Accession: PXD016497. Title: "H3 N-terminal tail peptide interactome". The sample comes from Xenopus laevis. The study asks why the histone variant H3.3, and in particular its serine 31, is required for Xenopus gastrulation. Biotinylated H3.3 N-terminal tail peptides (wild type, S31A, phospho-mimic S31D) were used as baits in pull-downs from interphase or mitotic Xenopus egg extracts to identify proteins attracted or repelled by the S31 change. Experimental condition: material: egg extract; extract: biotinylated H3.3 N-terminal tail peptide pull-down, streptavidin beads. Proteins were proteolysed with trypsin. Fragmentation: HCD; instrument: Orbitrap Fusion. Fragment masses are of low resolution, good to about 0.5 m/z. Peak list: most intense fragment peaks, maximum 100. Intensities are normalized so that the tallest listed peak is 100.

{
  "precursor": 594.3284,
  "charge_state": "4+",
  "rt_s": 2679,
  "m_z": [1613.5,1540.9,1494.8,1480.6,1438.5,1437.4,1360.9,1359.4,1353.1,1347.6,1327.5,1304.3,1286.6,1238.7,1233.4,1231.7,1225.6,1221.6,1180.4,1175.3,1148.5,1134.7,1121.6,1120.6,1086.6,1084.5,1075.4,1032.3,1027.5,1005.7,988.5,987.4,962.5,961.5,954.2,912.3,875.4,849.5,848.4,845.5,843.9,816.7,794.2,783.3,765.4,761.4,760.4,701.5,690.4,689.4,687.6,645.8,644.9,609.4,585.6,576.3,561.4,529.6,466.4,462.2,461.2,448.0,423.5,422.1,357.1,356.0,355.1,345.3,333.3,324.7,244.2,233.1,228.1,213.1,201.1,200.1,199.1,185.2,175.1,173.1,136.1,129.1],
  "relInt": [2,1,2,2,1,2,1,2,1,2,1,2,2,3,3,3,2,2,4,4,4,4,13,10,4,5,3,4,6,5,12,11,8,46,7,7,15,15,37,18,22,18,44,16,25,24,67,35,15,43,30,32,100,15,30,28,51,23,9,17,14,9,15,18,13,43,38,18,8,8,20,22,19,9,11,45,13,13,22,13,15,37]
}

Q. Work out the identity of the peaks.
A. {"461.2": "y4", "576.3": "y5 +D", "689.4": "y6 +L", "345.3": "y6(2+)", "845.5": "y8 +GV", "423.5": "y8(2+)", "1086.6": "y10 +IQ", "988.5": "y19(2+)", "136.1": "b2(2+) +RL", "200.1": "b3(2+) +E", "783.3": "b7", "1120.6": "b10 +AHE", "609.4": "b11(2+) +P", "644.9": "b12(2+) +A", "701.5": "b13(2+) +I", "794.2": "b15(2+) +QG", "843.9": "b16(2+) +V", "1027.5": "b20-H2O(2+)", "129.1": "a1 or y1-H2O", "462.2": "y13(3+) or b13-H2O(3+)", "765.4": "b14(2+) or b7-H2O", "690.4": "y6 13C"}

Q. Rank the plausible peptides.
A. RLEAELAAHEPAIQGVLDTGRK
Probability correct: 99%

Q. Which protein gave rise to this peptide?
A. Spectrin alpha chain, non-erythrocytic 1 isoform X5 (sptan1.L, A0A8J1LHS5), residues 1812 to 1833.

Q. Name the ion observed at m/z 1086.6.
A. Ion y10 is the peak at m/z 1086.6: the last 10 residues (IQGVLDTGRK), charge 1+.

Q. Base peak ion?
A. m/z 644.9 is identified as b12(2+), representing the first 12 residues (RLEAELAAHEPA), charge 2+.